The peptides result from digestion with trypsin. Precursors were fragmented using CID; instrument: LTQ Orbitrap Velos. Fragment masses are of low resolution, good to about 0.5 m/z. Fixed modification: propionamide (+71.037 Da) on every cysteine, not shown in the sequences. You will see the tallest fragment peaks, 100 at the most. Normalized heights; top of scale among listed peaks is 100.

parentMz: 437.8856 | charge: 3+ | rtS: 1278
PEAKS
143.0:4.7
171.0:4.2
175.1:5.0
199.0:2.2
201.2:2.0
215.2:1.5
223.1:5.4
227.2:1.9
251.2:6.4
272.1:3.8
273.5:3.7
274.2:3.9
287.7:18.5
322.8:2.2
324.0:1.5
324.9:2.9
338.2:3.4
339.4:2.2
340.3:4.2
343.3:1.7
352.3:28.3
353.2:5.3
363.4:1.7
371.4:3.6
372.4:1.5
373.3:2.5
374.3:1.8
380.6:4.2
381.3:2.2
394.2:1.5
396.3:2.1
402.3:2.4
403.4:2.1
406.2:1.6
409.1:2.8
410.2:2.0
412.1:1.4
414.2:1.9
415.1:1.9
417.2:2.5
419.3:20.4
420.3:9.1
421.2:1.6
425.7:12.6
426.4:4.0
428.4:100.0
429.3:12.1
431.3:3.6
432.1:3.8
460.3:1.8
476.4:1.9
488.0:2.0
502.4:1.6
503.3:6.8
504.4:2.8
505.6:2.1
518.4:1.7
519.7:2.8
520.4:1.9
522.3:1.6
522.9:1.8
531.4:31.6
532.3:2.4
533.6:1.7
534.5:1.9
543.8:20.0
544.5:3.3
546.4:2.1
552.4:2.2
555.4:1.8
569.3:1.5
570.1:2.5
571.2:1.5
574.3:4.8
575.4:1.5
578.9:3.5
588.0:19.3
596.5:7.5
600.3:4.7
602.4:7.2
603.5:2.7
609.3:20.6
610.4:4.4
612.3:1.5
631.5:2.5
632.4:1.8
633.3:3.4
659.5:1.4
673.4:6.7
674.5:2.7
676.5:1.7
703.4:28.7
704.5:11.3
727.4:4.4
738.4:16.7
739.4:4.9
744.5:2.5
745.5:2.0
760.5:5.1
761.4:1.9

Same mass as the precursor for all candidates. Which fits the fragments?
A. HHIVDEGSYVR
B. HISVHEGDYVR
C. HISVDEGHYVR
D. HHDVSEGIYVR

Select B (HISVHEGDYVR).

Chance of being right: 0.99
Fragment ions: 175.1 (y1), 251.2 (b2), 274.2 (y2), 287.7 (b5^2), 338.2 (b3), 352.3 (b6^2), 419.3 (b4-H2O or y3-H2O), 531.4 (y9^2), 552.4 (y4), 574.3 (b5), 575.4 (b5+i), 588.0 (y10^2), 609.3 (y5), 610.4 (y5+i), 703.4 (b6), 704.5 (b6+i), 738.4 (y6), 739.4 (y6+i), 760.5 (b7), 761.4 (b7+i)